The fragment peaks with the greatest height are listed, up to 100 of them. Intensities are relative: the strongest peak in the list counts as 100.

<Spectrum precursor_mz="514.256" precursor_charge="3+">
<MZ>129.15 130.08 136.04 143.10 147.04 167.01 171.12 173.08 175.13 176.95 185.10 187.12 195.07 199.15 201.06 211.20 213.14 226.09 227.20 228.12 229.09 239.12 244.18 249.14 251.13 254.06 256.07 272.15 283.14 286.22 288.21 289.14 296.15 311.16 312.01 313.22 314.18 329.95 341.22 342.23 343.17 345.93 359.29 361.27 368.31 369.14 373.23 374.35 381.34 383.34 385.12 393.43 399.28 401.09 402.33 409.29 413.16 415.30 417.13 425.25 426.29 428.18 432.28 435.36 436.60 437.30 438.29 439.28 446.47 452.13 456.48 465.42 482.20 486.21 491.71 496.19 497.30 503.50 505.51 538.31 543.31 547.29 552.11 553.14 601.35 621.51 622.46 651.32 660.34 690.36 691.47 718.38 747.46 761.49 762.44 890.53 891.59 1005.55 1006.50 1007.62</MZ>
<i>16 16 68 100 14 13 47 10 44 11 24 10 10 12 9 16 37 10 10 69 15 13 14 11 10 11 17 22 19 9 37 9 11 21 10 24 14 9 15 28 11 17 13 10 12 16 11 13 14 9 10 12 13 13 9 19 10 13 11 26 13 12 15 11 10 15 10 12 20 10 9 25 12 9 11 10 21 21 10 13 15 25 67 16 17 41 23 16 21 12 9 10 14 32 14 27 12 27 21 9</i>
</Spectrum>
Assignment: GLGLPDEAS(ph)PVHLR
Chance of being right: 99%
Not ruled out: nothing close
Molecular formula: C64H106N19O23P | Theoretical neutral mass: 1539.7447 Da | Intensity explained: 34% | Protein: Phospholipid phosphatase-related protein type 3 (Plppr3, Q7TPB0) | Location: 418-431 | Stretches of unproven order: G1-L2, D6-S9, P10-V11
Peak assignments: 175.13 is y1+; 288.21 is y2+; 425.25 is y3+; 213.14 is y3++; 621.51 is y5+; 552.11 is y9++; 171.12 is b2+; 228.12 is b3+; 341.22 is b4+; 761.49 is y7-H3PO4+; 890.53 is y8-H3PO4+; 1005.55 is y9-H3PO4+; 143.10 is a2+; 762.44 is y7-H3PO4+ isotope; 891.59 is y8-H3PO4+ isotope; 1006.50 is y9-H3PO4+ isotope

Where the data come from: organism=Mus musculus. Measured on Orbitrap Fusion Lumos. MS2 resolution: low (0.5 m/z tolerance).